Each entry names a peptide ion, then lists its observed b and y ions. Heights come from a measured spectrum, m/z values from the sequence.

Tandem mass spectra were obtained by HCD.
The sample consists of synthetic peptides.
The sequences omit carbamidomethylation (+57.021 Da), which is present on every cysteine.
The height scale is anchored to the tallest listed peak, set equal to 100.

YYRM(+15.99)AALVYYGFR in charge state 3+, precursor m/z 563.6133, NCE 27
175.12	4	y1
271.64	3	y4++
322.19	1	y2
327.13	3	b2
351.16	2	b5++
353.17	10	y5++
379.21	30	y3
386.68	12	b6++
402.71	2	y6++
443.22	11	b7++
492.75	7	b8++
542.27	54	y4
681.85	1	y11++
701.31	5	b5
705.34	100	y5
763.38	1	y12++
772.34	29	b6
804.40	37	y6
885.43	54	b7
917.49	16	y7
984.50	24	b8
1147.56	4	b9

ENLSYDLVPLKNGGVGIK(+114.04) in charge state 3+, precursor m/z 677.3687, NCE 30
244.09	50	b2
261.16	100	y1
357.18	10	b3
374.24	16	y2
431.26	22	y3
443.76	1	y8++
444.21	2	b4
530.33	5	y4
548.83	82	y10++
587.35	3	y5
598.36	14	y11++
644.37	6	y6
654.90	1	y12++
712.42	5	y13++
722.30	3	b6
758.42	7	y7
793.95	5	y14++
835.38	3	b7
886.51	10	y8
894.01	2	y16++
934.45	2	b8
999.59	4	y9
1096.65	90	y10
1195.72	6	y11

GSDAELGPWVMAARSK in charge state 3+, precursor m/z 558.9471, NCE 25
145.06	13	b2
147.11	7	y1
260.09	21	b3
331.12	7	b4
332.18	3	y6++
460.17	8	b5
523.28	17	y9++
532.32	5	y5
551.79	100	y10++
573.25	3	b6
608.34	88	y11++
663.36	16	y6
672.86	79	y12++
708.38	61	y13++
762.43	4	y7
765.89	67	y14++
913.41	3	b9

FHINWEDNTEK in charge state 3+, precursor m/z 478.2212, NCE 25
147.11	7	y1
276.16	5	y2
285.13	22	b2
303.64	2	y5++
349.67	6	b5++
377.20	7	y3
398.22	13	b3
414.20	3	b6++
461.20	4	y7++
491.25	15	y4
512.26	29	b4
579.25	2	b9++
606.27	100	y5
643.29	5	y10++
698.34	35	b5
735.32	23	y6
827.38	2	b6
921.39	1	y7

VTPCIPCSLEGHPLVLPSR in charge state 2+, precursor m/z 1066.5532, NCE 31
175.12	7	y1
201.12	7	b2
359.20	38	y3
458.21	12	b4
472.29	30	y4
571.29	3	b5
684.44	2	y6
732.89	3	y13++
781.38	28	b14++
781.49	24	y7
837.95	9	y15++
918.55	3	y8
966.50	48	y17++
975.57	20	y9
1017.02	2	y18++
1104.62	14	y10
1217.70	6	y11
1304.73	9	y12
1351.61	5	b12
1464.76	6	y13
1561.82	100	y14
1674.90	2	y15

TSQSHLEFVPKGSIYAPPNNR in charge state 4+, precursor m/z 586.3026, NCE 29
175.12	2	y1
189.09	4	b2
250.63	6	y4++
299.16	100	y5++
334.68	3	y6++
392.19	1	b7++
403.20	4	y3
500.26	74	y4
515.25	2	b9++
541.24	3	b5
597.31	91	y5
654.32	7	b6
656.34	2	b12++
657.35	4	y12++
668.35	16	y6
699.85	4	b13++
718.71	2	y19+++
747.72	2	y20+++
756.40	11	b14++
783.36	10	b7
831.41	4	y7
837.93	4	b15++
844.94	1	y15++
873.45	6	b16++
901.48	2	y16++
930.43	18	b8
1029.50	63	b9
1126.55	2	b10

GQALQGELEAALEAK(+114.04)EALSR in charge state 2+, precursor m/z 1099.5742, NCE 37
175.12	18	y1
186.09	78	b2
257.12	100	b3
370.21	17	b4
446.27	27	y4
575.31	26	y5
817.45	21	y6
888.49	48	y7
1017.53	38	y8
1130.62	44	y9
1201.65	49	y10
1272.69	86	y11
1401.73	61	y12
1514.82	48	y13
1643.86	15	y14
1700.88	70	y15
1828.94	16	y16

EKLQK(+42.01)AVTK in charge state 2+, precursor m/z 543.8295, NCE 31
147.11	24	y1
248.16	49	y2
258.14	10	b2
347.23	15	y3
370.72	1	b6++
371.23	22	b3
415.26	5	y7++
418.27	27	y4
479.31	35	y8++
499.29	4	b4
588.37	48	y5
669.39	3	b5
716.43	52	y6
740.43	5	b6
829.51	100	y7
839.50	9	b7
940.55	4	b8
957.61	1	y8

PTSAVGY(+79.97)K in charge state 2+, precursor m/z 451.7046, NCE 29
147.11	14	y1
199.11	29	b2
390.14	13	y2
447.16	55	y3
546.23	36	y4
617.27	26	y5
704.30	100	y6
805.35	73	y7

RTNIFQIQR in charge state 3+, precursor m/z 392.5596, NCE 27
175.12	11	y1
208.63	1	y3++
258.16	2	b2
303.18	16	y2
316.68	2	b5++
346.20	1	y5++
372.20	57	b3
416.26	45	y3
485.28	100	b4
544.32	75	y4
632.35	20	b5
691.39	20	y5
760.41	8	b6